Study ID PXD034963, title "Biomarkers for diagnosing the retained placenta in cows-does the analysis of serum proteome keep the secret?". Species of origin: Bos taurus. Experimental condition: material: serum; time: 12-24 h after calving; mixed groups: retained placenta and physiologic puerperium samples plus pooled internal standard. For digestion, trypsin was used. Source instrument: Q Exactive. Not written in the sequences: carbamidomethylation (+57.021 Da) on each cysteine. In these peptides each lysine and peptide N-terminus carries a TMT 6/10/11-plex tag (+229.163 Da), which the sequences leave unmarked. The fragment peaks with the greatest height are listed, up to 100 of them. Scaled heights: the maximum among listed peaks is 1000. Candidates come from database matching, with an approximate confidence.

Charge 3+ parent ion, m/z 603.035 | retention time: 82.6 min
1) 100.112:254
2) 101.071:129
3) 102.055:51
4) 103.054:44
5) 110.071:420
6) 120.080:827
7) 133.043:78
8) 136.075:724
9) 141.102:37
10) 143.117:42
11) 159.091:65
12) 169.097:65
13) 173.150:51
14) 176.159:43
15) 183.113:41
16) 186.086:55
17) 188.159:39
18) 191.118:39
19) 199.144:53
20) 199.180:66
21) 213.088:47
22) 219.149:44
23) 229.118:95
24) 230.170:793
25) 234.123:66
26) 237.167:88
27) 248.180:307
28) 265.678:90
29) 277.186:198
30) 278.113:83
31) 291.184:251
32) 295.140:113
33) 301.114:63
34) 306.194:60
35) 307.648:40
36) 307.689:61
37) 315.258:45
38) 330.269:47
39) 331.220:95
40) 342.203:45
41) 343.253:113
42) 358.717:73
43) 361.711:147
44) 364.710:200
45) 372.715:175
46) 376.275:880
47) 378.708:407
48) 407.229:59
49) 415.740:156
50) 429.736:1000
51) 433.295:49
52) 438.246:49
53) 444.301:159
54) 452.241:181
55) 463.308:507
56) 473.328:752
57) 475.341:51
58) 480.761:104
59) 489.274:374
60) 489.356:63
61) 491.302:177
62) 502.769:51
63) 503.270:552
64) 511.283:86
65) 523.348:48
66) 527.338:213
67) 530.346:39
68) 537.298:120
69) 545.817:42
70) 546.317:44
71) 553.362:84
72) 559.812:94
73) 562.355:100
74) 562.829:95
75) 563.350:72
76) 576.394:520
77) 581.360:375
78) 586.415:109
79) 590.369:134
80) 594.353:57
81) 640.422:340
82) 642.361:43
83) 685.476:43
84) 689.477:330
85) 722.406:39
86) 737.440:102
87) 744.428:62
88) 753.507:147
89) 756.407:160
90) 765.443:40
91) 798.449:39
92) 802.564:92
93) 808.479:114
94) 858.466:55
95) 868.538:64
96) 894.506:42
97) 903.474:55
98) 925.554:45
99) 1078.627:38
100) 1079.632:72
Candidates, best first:
#1 ITHYNFLILSK (confidence 0.99)
Modified residues: only the fixed ones | Chemical formula: C81[13C]8H141N17[15N]2O20 | Calculated monoisotopic mass: 1806.0809 Da | Backbone bonds with an ion: 10 of 10 | Protein's organism: Bos taurus | Order not shown by the fragments: none
Peak identities:
376.28  y1
463.31  y2
576.39  y3
689.48  y4
802.56  y5
343.25  b1
444.30  b2
581.36  b3
291.18  b3++
744.43  b4
372.72  b4++
858.47  b5
429.74  b5++
503.27  b6++
559.81  b7++
563.35  b3-H2O
315.26  a1
553.36  a3
278.11  YN internal
110.07  imm(H)
120.08  imm(F)
136.08  imm(Y)
230.17  tag ion